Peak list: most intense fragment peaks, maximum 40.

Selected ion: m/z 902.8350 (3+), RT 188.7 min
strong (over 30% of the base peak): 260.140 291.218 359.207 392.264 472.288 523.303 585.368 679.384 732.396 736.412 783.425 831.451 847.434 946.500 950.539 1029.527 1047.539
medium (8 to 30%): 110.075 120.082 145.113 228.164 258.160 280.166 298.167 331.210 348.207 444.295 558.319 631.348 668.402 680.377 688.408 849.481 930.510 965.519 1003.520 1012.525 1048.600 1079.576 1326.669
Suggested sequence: [iTRAQ4plex]-DVLLM[Oxidation]DVTPLSLGIETLGGVMTK[iTRAQ4plex], probability 99%
PTMs: an iTRAQ 4-plex tag on the N-terminus, oxidation on M5 and an iTRAQ 4-plex tag on K23
Elemental formula: C114[13C]6H208N26[15N]2O37S2
Theoretical neutral mass: 2705.4839 Da
Precursor mass error: -0.3 ppm
Bonds covered: 15 of 22
From protein: Chaperone protein DnaK (dnaK, B5ENA3)
Identified fragments: 260.140 b1, 291.218 y1, 331.210 a2, 359.207 b2, 392.264 y2, 444.295 a3, 472.288 b3, 523.303 y3, 585.368 b4, 679.384 y5, 732.396 b5, 736.412 y6, 847.434 b6, 946.500 b7, 950.539 y8, 1029.527 b8-18, 1047.539 b8, 1079.576 y9

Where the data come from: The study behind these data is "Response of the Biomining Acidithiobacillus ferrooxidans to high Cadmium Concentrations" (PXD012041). This one is from Acidithiobacillus ferrooxidans ATCC 53993. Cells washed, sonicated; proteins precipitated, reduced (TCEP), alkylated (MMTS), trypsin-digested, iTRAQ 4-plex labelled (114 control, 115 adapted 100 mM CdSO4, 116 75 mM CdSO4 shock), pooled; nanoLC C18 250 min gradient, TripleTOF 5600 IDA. Sample details: strain: ATCC 53993; material: cells; itraq mix: control (114), adapted to 100 mM CdSO4 (115), 60 min shock in 75 mM CdSO4 (116). Proteins were subjected to digestion with trypsin. Instrument | TripleTOF 5600.